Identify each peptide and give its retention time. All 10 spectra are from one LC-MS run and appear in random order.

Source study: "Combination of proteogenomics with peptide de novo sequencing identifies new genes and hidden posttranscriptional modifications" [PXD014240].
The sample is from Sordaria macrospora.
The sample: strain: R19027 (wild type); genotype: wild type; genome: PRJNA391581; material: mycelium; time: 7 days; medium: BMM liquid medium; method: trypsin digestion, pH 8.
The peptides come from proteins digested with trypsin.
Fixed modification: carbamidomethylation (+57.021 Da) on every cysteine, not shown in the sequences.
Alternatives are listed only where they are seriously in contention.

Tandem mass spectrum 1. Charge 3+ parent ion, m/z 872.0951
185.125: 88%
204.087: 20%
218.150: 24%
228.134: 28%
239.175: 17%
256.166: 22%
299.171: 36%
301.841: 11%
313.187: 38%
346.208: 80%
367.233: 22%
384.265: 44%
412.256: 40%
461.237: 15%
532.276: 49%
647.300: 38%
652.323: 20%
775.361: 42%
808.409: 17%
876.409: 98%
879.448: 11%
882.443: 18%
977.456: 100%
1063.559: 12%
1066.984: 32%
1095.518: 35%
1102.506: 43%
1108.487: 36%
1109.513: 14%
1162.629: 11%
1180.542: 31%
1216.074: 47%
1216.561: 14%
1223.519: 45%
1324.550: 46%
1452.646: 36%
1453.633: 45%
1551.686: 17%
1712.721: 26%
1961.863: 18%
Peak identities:
218.15	y2 +AK
346.21	y4 +GA
461.24	y5 +D
532.28	y6 +A
647.30	y7 +D
775.36	y8 +Q
876.41	y9 +T
977.46	y10 +T
1108.49	y11 +M
1223.52	y12 +D
1324.55	y13 +T
1452.65	y15 +GA
1551.69	y16 +V
1961.86	y19 +IHC
256.17	b3 +ALA
313.19	b4 +G
412.26	b5 +V
1063.56	b11
1162.63	b12 +V
228.13	int AGV
299.17	int AGVA
Rank 1: ALAGVAGIIHCVGATDMTTQDADGAAK
Confidence in the match: 99%
tR = 61.8 min

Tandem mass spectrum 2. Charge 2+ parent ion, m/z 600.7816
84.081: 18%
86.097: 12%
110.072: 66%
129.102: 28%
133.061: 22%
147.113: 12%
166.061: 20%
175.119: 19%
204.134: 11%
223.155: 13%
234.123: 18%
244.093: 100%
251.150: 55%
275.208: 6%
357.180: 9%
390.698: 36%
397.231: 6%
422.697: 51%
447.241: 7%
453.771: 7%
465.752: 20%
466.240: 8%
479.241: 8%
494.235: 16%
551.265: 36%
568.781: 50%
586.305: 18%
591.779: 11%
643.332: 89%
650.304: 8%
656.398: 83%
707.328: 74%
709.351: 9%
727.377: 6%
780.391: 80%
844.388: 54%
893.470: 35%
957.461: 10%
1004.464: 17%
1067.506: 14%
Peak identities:
175.12	y1 +R
650.30	y5
707.33	y6 +G
844.39	y7 +H
422.70	y7(2+)
957.46	y8 +I
479.24	y8(2+)
244.09	b2 +DQ
357.18	b3 +I
494.24	b4 +H
586.31	y5-CH4SO
643.33	y6-CH4SO
780.39	y7-CH4SO
390.70	y7-CH4SO(2+)
893.47	y8-CH4SO
447.24	y8-CH4SO(2+)
466.24	a4
568.78	p-CH4SO(2+)
591.78	p-H2O(2+)
223.16	int IH-CO
251.15	int IH
86.10	imm. L/I
110.07	imm. H
Rank 1: DQIHGWM[Oxidation]AAR
Confidence in the match: 99%
tR = 19.9 min

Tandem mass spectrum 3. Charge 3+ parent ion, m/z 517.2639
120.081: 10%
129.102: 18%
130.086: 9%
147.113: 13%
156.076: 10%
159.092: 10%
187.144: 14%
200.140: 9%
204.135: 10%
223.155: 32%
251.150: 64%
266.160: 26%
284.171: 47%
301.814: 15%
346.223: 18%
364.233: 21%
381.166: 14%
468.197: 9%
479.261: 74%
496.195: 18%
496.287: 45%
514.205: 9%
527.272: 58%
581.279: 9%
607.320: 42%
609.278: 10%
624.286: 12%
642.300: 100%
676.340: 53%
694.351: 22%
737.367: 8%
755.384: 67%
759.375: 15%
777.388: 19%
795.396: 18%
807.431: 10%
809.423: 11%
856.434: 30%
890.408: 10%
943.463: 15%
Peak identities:
147.11	y1 +K
284.17	y2 +H
527.27	y4 +GW
642.30	y5 +D
755.38	y6 +L
856.43	y7 +T
943.46	y8 +S
251.15	b2 +HL
364.23	b3 +L
479.26	b4 +D
607.32	b5 +Q
694.35	b6 +S
795.40	b7 +T
129.10	y1-H2O
130.09	y1-NH3
266.16	y2-H2O
624.29	y5-H2O
737.37	y6-H2O
346.22	b3-H2O
676.34	b6-H2O
777.39	b7-H2O
223.16	a2
381.17	int GWH
496.20	int DGWH
159.09	imm. W
Rank 1: HLLDQSTLDGWHK
Confidence in the match: 99%
tR = 37.8 min

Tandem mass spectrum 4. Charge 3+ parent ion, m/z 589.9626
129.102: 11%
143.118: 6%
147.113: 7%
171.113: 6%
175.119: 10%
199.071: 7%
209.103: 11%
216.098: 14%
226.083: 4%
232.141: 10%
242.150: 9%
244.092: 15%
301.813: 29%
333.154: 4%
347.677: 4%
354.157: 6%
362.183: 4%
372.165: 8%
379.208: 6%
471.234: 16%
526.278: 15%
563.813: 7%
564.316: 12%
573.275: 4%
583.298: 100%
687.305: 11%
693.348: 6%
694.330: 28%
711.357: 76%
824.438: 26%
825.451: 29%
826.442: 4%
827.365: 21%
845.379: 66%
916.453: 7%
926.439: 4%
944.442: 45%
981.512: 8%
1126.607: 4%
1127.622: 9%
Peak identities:
175.12	y1 +R
232.14	y2 +G
379.21	y3 +F
526.28	y4 +F
583.30	y5 +G
711.36	y6 +Q
824.44	y7 +I
209.10	b2 +HA
372.17	b3 +Y
471.23	b4 +V
687.31	b6 +TD
845.38	b8 +TG
944.44	b9 +V
362.18	y3-NH3
694.33	y6-NH3
354.16	b3-H2O
827.37	b8-H2O
926.44	b9-H2O
916.45	a9
242.15	int IQ
333.15	int QGF
Rank 1: HAYVTDTGVIQGFFGR
Confidence in the match: 90%
tR = 63.4 min

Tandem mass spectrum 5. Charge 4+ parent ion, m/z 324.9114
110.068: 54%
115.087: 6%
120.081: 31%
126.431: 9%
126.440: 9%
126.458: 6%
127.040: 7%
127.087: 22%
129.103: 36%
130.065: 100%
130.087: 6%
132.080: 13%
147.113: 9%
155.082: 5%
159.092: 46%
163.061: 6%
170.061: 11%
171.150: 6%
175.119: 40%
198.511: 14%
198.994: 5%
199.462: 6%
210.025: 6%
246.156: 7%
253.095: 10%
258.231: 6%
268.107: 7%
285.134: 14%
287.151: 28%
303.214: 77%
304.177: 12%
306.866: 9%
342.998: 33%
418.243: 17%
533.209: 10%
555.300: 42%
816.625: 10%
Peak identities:
175.12	y1 +R
303.21	y2 +K
418.24	y3 +D
555.30	y4 +H
155.08	b2 +GP
127.09	a2
253.10	int HD
159.09	imm. W
Rank 1: GPNWTWHDKR
Confidence in the match: 99%
tR = 13.8 min

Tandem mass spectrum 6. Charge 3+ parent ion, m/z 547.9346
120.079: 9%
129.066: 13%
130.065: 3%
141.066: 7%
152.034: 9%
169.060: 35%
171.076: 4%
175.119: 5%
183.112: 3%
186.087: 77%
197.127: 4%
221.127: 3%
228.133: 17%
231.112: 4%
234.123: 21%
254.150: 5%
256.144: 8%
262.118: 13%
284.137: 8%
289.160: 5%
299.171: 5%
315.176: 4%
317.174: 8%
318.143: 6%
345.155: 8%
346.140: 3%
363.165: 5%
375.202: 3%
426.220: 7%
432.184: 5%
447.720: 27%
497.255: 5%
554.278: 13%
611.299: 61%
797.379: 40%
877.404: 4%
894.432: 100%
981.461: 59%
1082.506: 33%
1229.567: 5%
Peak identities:
175.12	y1 +R
289.16	y2 +N
426.22	y3 +H
497.26	y4 +A
554.28	y5 +G
611.30	y6 +G
797.38	y7 +W
894.43	y8 +P
447.72	y8(2+)
981.46	y9 +S
1082.51	y10 +T
1229.57	y11 +F
186.09	b2 +GQ
299.17	b3 +I
877.40	y8-NH3
169.06	b2-NH3
129.07	int GA
228.13	int IN
234.12	int NF-CO
256.14	int PW-CO
262.12	int NF
284.14	int PW
345.16	int NFT-H2O
363.17	int NFT
375.20	int INF
120.08	imm. F
Rank 1: GQINFTSPWGGAHNR
Confidence in the match: 99%
tR = 41.6 min

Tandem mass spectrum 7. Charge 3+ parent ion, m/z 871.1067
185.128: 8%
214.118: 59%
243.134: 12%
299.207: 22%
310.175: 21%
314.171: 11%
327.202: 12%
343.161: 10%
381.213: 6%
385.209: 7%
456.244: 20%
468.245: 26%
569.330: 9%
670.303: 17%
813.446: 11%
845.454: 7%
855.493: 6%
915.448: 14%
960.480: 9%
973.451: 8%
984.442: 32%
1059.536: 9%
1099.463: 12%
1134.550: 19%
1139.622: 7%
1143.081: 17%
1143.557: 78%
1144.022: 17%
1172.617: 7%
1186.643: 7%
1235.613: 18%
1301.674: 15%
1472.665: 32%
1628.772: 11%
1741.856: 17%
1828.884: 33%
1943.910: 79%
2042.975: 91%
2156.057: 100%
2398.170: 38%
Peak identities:
310.18	y2 +YK
381.21	y3 +A
468.25	y4 +S
670.30	y6 +SD
984.44	y8 +WQ
1099.46	y9 +D
1472.67	y12 +PYI
1628.77	y13 +R
1741.86	y14 +L
1828.88	y15 +S
1943.91	y16 +D
2042.98	y17 +V
2156.06	y18 +L
2398.17	y20 +IE
214.12	b3 +AAA
327.20	b4 +I
456.24	b5 +E
569.33	b6 +L
1134.55	y19-NH3(2+)
299.21	a4
185.13	int AI
243.13	int IE
314.17	int AIE
385.21	int AAIE
Rank 1: AAAIELVDSLRPYIDWQSDSAYK
Confidence in the match: 99%
tR = 87.4 min

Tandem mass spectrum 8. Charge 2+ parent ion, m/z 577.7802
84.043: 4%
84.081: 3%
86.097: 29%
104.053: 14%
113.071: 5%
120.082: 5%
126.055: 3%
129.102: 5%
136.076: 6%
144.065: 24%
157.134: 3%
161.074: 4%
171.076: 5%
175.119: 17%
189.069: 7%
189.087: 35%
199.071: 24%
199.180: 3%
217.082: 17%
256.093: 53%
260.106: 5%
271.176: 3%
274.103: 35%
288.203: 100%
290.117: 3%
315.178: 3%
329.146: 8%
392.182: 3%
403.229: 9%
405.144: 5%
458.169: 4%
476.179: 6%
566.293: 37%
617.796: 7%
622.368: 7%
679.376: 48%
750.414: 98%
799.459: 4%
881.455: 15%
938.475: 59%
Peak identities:
175.12	y1 +R
288.20	y2 +I
403.23	y3 +D
566.29	y4 +Y
679.38	y5 +L
750.41	y6 +A
881.46	y7 +M
938.48	y8 +G
217.08	b2 +DT
274.10	b3 +G
405.14	b4 +M
476.18	b5 +A
271.18	y2-NH3
199.07	b2-H2O
256.09	b3-H2O
458.17	b5-H2O
189.09	a2
161.07	int GM-CO
189.07	int GM
260.11	int GMA
290.12	int TGM
392.18	int LYD
86.10	imm. L/I
104.05	imm. M
136.08	imm. Y
Rank 1: DTGMALYDIR
Confidence in the match: 99%
tR = 53.8 min

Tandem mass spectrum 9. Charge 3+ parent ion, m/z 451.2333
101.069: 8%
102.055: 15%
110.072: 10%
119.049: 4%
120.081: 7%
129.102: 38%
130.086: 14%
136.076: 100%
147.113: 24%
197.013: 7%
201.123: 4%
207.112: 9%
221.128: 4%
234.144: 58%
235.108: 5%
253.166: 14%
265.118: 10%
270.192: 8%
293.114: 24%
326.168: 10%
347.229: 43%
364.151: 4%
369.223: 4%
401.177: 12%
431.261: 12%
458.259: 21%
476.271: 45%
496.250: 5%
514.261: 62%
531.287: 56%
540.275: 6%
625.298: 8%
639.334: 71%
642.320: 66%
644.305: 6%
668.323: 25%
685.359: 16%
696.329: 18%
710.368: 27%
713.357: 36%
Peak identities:
147.11	y1 +K
234.14	y2 +S
347.23	y3 +L
476.27	y4 +E
639.33	y5 +Y
710.37	y6 +A
270.19	b2 +LR
514.26	b4 +ED
642.32	b5 +Q
713.36	b6 +A
129.10	y1-H2O
130.09	y1-NH3
458.26	y4-H2O
253.17	b2-NH3
496.25	b4-H2O
625.30	b5-NH3
696.33	b6-NH3
685.36	a6
201.12	int LS
207.11	int AY-CO
235.11	int AY
265.12	int YE-CO
293.11	int YE
364.15	int AYE
401.18	int RED
102.06	imm. E
136.08	imm. Y
Rank 1: LREDQAYELSK
Confidence in the match: 99%
tR = 18.3 min

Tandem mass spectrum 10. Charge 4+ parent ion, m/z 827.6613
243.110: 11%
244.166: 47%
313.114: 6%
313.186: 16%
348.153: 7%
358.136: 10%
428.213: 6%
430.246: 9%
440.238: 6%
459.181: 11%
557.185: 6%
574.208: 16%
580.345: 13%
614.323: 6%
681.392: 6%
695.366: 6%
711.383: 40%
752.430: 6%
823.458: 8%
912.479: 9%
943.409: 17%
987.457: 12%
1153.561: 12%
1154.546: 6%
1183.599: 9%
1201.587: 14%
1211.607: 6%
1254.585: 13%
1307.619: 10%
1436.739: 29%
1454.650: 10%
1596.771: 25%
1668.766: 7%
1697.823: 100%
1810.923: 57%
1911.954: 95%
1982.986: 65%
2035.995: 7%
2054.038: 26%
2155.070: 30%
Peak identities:
244.17	y2 +PK
430.25	y3 +W
614.32	y5 +PS
711.38	y6 +P
1183.60	y10
1436.74	y12 +PR
1596.77	y13 +C
1697.82	y14 +T
1810.92	y15 +I
1911.95	y16 +T
1982.99	y17 +A
2054.04	y18 +A
2155.07	y19 +T
1211.61	y22(2+) +GPI
459.18	b4
574.21	b5 +D
943.41	b9
1153.56	b11 +PI
1254.59	b12 +T
2036.00	y18-H2O
313.11	b3-H2O
557.19	b5-NH3
1307.62	b13-H2O
243.11	int NQ
313.19	int PSK
358.14	int NQD
428.21	int DPSK
580.35	int PSKGPI
Rank 1: DTNQDPSKGPITAATITCPRPNFNPPSWPK
Confidence in the match: 99%
tR = 62.6 min